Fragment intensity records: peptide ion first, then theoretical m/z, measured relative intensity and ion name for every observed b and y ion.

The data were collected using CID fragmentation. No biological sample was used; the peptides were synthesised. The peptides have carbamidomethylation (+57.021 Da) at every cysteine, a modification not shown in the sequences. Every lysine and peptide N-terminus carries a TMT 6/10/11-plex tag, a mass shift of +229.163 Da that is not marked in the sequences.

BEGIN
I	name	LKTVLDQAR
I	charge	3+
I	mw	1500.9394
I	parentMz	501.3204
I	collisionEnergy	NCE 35
(175.119, 6.0) = y1, (343.254, 3.0) = b1, (351.201, 7.0) = y6++, (374.215, 47.0) = y3, (401.725, 7.0) = y7++, (450.818, 24.0) = b4++, (489.242, 3.0) = y4, (507.360, 8.0) = b5++, (564.873, 100.0) = b6++, (580.353, 8.0) = y8++
(602.326, 8.0) = y5, (628.903, 16.0) = b7++, (664.421, 14.0) = b8++, (701.394, 2.0) = y6, (802.442, 3.0) = y7
END

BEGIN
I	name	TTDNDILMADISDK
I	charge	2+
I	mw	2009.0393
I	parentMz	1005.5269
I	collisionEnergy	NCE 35
(331.218, 5.0) = b1, (376.276, 51.0) = y1, (432.266, 3.0) = b2, (491.303, 6.0) = y2, (504.765, 6.0) = y7++, (547.292, 51.0) = b3, (578.335, 17.0) = y3, (661.335, 8.0) = b4, (691.419, 67.0) = y4, (732.384, 2.0) = y11++
(776.362, 100.0) = b5, (789.898, 1.0) = y12++, (806.446, 20.0) = y5, (840.422, 1.0) = y13++, (877.483, 28.0) = y6, (889.446, 42.0) = b6, (1008.523, 3.0) = y7, (1121.607, 32.0) = y8, (1133.571, 24.0) = b8, (1204.608, 15.0) = b9
(1234.691, 55.0) = y9, (1319.635, 60.0) = b10, (1349.718, 5.0) = y10, (1432.719, 9.0) = b11, (1463.761, 33.0) = y11, (1519.751, 4.0) = b12, (1578.788, 3.0) = y12, (1634.778, 32.0) = b13, (1679.836, 6.0) = y13
END

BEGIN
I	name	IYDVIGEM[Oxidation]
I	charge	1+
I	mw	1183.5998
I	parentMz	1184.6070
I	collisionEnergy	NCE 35
(343.254, 2.0) = b1, (465.201, 2.0) = y4, (506.318, 7.0) = b2, (621.345, 67.0) = b3, (720.413, 52.0) = b4, (833.497, 80.0) = b5, (842.360, 2.0) = y7, (890.518, 23.0) = b6, (1019.561, 100.0) = b7
END